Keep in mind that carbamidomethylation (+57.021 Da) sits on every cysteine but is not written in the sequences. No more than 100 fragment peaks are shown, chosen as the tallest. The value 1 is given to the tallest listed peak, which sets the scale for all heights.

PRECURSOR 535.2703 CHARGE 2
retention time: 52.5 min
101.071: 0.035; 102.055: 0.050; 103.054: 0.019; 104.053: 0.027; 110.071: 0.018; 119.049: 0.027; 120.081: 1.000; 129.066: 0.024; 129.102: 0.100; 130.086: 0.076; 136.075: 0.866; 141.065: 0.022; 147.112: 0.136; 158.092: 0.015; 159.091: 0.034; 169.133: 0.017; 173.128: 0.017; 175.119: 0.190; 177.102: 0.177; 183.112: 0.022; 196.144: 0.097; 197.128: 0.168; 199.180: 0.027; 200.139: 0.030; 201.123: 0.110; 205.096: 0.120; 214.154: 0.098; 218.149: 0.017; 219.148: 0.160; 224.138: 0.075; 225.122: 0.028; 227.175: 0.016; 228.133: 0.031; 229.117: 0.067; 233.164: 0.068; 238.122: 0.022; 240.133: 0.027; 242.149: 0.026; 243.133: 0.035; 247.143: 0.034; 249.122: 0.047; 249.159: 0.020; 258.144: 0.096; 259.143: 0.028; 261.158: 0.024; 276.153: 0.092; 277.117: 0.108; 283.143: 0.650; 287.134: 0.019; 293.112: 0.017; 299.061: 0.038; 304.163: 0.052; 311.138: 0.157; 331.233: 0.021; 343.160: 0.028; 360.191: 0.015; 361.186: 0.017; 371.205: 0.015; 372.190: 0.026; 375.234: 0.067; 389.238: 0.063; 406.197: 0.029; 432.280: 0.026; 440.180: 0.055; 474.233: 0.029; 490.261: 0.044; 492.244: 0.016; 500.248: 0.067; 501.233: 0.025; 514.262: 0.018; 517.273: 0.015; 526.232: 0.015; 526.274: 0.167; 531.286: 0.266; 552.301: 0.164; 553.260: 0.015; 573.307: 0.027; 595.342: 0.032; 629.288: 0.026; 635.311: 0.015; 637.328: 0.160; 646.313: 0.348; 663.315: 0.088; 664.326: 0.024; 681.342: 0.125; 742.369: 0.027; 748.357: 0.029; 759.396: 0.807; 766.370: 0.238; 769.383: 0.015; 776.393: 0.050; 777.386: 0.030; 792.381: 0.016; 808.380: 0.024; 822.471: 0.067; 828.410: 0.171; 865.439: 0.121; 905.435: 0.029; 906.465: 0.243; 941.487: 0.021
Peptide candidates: {"YFLDNLER": "very strong"}
PTMs: none
Calculated mass: 1068.5240 Da
Backbone bonds with an ion: 6 of 7
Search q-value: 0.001
Source protein: Guanine nucleotide-binding protein subunit alpha-12-like (LOC116298423, A0A6P8I5V9)
Residues: 158-165
Residues the ladder does not order: N5-L6
Ions assigned: y1 at 175.119, y2 at 304.163, y4 at 531.286, y5 at 646.313, y6 at 759.396, y7 at 906.465, b2 at 311.138, b6 at 766.370, y1-NH3 at 158.092, y2-NH3 at 287.134, y4-NH3 at 514.262, y5-NH3 at 629.288, y6-NH3 at 742.369, b6-H2O at 748.357, a2 at 283.143, int NL-CO at 200.139, int LD-CO at 201.123, int LE-H2O at 225.122, int NL at 228.133, int LD at 229.117, int FL-CO at 233.164, int LE at 243.133, int FL at 261.158, int LDN at 343.160, imm(E) at 102.055, imm(F) at 120.081, imm(Y) at 136.075
Looks chimeric with: GFVEFDVTR, charge 2, m/z 535.27; its peaks: b2 at 205.096, y3 at 375.234, y4 at 490.261, y5 at 637.328, y7 at 865.439

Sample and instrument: Organism(s): Actinia fragacea. Sample conditions: material: nematocysts; extract: SDT buffer protein extract, trypsin digest. For digestion, trypsin was used. Acquisition instrument: Q Exactive HF.